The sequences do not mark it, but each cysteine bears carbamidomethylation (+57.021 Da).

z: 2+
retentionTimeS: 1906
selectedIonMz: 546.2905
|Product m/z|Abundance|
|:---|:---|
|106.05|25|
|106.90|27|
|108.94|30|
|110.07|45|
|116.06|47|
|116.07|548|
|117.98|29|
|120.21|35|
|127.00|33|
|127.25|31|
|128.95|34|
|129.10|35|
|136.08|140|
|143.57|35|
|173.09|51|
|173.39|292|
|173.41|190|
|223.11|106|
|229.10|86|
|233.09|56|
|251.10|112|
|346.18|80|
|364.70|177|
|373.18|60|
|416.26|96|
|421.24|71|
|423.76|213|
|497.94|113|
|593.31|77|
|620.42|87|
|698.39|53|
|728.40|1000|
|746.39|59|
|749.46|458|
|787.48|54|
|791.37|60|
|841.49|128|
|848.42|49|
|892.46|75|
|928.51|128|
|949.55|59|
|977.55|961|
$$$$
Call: YSLPIRVDE, toss-up
Measured neutral mass: 1090.566 Da
What each peak is: 728.40 -> y6, 364.70 -> y6^2+, 136.08 -> imm(Y), 928.51 -> y8, 841.49 -> y7, 251.10 -> b2, 223.11 -> a2, 346.18 -> b3-H2O, 421.24 -> y7^2+, 233.09 -> b2-H2O

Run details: Source organism: Ferrimicrobium acidiphilum DSM 19497. The peptides come from proteins digested with trypsin. Note that the data were acquired on Orbitrap Fusion with HCD fragmentation.